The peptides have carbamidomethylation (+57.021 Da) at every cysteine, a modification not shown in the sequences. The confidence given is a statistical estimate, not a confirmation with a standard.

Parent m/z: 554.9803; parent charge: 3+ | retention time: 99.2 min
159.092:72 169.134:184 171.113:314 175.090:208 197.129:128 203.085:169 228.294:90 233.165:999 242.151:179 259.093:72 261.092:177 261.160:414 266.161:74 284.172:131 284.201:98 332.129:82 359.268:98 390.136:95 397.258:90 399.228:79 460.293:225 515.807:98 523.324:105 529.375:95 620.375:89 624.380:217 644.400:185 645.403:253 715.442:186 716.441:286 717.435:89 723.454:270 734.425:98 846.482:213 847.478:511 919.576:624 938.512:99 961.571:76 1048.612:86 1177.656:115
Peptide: LGLAMEEPVVNILHK, 99%
Formula: C75H127N19O21S
Calculated monoisotopic mass: 1661.9175 Da
Precursor mass error: +1.0 ppm
Matched intensity: 37%
Protein: glycerophosphodiester phosphodiesterase (BmGlpQ, Q7YZB5)
Location: 191-205
Protein's organism: Bombyx mori
Precursor neutral mass: 1661.919 Da
Residues whose order the peaks leave open: L1-G2, A4-M5, P8-V9, N11-I12, H14-K15
Identified fragments: 284.172 y2; 397.258 y3; 624.380 y5; 723.454 y6; 919.576 y8; 460.293 y8++; 1048.612 y9; 1177.656 y10; 171.113 b2; 284.201 b3; 266.161 y2-H2O; 515.807 y9-H2O++; 242.151 int(GLA); 332.129 int(AME); 390.136 int(MEE); 523.324 int(PVVNI)

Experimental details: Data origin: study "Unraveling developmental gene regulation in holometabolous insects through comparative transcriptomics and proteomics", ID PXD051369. Sample: Bombyx mori. Recorded for this sample: material: whole animal; time: pupa, day 3 post-pupation; stage: pupa. The protease here was trypsin. Measured on Orbitrap Exploris 480 (HCD).